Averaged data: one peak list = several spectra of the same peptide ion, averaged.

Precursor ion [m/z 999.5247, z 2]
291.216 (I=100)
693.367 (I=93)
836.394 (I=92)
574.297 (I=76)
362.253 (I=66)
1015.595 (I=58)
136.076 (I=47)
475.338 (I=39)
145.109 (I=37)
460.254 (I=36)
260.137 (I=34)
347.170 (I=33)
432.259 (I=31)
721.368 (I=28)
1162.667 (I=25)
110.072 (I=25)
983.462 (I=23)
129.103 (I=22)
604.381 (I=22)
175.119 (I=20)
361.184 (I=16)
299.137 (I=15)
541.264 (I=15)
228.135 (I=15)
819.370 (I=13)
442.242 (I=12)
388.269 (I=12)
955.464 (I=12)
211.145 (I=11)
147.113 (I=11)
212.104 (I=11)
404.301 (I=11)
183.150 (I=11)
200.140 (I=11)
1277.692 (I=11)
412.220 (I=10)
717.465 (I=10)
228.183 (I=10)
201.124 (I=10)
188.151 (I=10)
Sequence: (itraq4)-DSLNFDFPSNLEIAK(itraq4) 99%
PTMs: an iTRAQ 4-plex tag on the N-terminus and an iTRAQ 4-plex tag on K15; Bond coverage: 12 of 14; Stretches of unproven order: P8-N10
Ion assignments:
m/z 145.11: intact tag
m/z 200.14: internal LN-CO
m/z 201.12: internal SL
m/z 228.14: internal LN
m/z 260.14: b(1)
m/z 291.22: y(1)
m/z 299.14: internal PSN
m/z 347.17: b(2)
m/z 362.25: y(2)
m/z 412.22: internal PSNL
m/z 432.26: a(3)
m/z 442.24: b(3)-H2O
m/z 460.25: b(3)
m/z 475.34: y(3)
m/z 541.26: internal PSNLE
m/z 574.30: b(4)
m/z 604.38: y(4)
m/z 693.37: a(5)
m/z 717.47: y(5)
m/z 721.37: b(5)
m/z 819.37: b(6)-NH3
m/z 836.39: b(6)
m/z 955.46: a(7)
m/z 983.46: b(7)
m/z 1015.60: y(8)
m/z 1162.67: y(9)
m/z 1277.69: y(10)

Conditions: The biological material was derived from Plasmodium falciparum. Fragmentation was done with HCD.